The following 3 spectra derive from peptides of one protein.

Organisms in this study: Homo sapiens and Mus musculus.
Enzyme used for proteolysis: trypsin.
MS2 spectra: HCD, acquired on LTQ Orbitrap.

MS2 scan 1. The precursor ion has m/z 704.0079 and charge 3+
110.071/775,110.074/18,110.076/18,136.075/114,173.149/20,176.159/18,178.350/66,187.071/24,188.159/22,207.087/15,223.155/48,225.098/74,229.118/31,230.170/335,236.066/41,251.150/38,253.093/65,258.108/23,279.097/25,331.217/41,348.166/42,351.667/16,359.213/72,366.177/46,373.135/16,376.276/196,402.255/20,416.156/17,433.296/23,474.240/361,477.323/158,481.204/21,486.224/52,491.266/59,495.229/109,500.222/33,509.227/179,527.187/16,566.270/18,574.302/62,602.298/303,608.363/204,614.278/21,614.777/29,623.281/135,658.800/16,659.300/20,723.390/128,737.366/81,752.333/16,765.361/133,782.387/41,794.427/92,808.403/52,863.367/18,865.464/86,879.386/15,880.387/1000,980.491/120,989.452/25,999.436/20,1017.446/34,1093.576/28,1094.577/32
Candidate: (tmt)-EDQYDHLDAADMTK(tmt)
ID confidence: firm, 99%
Labelled peaks:
m/z 880.387: b5
m/z 110.071: imm H
m/z 474.240: b2
m/z 230.170: whole tag
m/z 602.298: b3
m/z 608.363: y3
m/z 376.276: y1
m/z 509.227: b6^2
m/z 477.323: y2
m/z 623.281: b8^2
m/z 765.361: b4
m/z 723.390: y4
m/z 980.491: y7
m/z 136.075: imm Y
m/z 794.427: y5
m/z 865.464: y6
m/z 737.366: a4
m/z 225.098: internal-DH-CO
m/z 359.213: b1
m/z 253.093: internal-DH
m/z 574.302: a3
m/z 223.155: internal-HL-CO
m/z 366.177: internal-DHL
m/z 331.217: a1
m/z 251.150: internal-HL
m/z 1017.446: b6
m/z 500.222: b6-H2O^2
m/z 1094.577: y8 isotope
m/z 229.118: internal-LD
m/z 614.777: b8-H2O^2 isotope
m/z 1093.576: y8
m/z 989.452: a6
m/z 279.097: internal-YD
m/z 187.071: internal-DA
m/z 258.108: internal-DAA
m/z 614.278: b8-H2O^2
m/z 481.204: internal-DHLD
m/z 659.300: b9^2 isotope
m/z 999.436: b6-H2O
m/z 863.367: b5-NH3
m/z 416.156: internal-YDH
m/z 373.135: internal-DAAD
m/z 658.800: b9^2

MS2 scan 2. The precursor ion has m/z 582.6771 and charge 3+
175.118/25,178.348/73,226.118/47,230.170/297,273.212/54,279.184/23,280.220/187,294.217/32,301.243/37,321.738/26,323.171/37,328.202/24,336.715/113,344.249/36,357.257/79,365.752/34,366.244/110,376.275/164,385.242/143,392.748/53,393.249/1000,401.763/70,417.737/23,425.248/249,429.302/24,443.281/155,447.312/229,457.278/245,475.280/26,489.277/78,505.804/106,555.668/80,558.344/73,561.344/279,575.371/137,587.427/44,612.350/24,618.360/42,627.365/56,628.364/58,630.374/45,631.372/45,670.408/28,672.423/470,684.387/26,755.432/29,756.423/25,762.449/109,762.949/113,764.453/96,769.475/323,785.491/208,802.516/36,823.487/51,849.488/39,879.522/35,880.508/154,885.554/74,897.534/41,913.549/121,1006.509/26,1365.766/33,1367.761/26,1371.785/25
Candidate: (tmt)-K(tmt)M(ox)DQPPQAK(tmt)
ID confidence: firm, 99%
Labelled peaks:
m/z 672.423: y4
m/z 769.475: y5
m/z 230.170: whole tag
m/z 561.344: precursor-CH4SO^3
m/z 425.248: b3^2
m/z 447.312: y2
m/z 785.491: b3-CH4SO
m/z 376.275: y1
m/z 880.508: y6-NH3
m/z 385.242: y5^2
m/z 575.371: y3
m/z 913.549: b4-CH4SO
m/z 336.715: y4^2
m/z 489.277: b4^2
m/z 558.344: y3-NH3
m/z 587.427: b1
m/z 897.534: y6
m/z 849.488: b3
m/z 323.171: internal-QPP
m/z 294.217: b1^2
m/z 328.202: y4-NH3^2
m/z 429.302: y2-H2O

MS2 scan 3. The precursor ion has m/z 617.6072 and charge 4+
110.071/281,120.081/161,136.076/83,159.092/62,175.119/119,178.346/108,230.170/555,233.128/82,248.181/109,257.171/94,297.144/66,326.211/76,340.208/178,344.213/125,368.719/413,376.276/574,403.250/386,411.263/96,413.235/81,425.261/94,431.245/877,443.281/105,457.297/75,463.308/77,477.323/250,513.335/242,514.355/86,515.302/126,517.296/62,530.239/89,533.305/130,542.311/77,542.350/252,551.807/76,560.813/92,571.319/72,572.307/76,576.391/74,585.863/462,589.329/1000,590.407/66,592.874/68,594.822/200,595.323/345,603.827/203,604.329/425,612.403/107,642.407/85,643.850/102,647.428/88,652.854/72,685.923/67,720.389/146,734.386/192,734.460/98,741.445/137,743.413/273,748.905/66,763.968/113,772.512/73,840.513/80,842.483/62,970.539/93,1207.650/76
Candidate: (tmt)-VNVHGIFSVSSASLVEVHK(tmt)
ID confidence: firm, 98%
Labelled peaks:
m/z 376.276: y1
m/z 230.170: whole tag
m/z 368.719: b5^2
m/z 110.071: imm H
m/z 542.350: b3
m/z 513.335: y2
m/z 340.208: b4^2
m/z 120.081: imm F
m/z 741.445: y4
m/z 533.305: b8-H2O^2
m/z 612.403: y3
m/z 443.281: b2
m/z 425.261: b6^2
m/z 257.171: y2^2
m/z 514.355: a3
m/z 840.513: y5
m/z 542.311: b8^2
m/z 748.905: b13-H2O^2

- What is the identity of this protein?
  Heat shock 70 kDa protein 4 (HSPA4, P34932, Homo sapiens).

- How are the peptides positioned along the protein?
  VNVHGIFSVSSASLVEVHK (484-502), KMDQPPQAK (560-568), EDQYDHLDAADMTK (720-733).

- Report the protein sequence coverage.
  42 of the 840 residues, or 5%.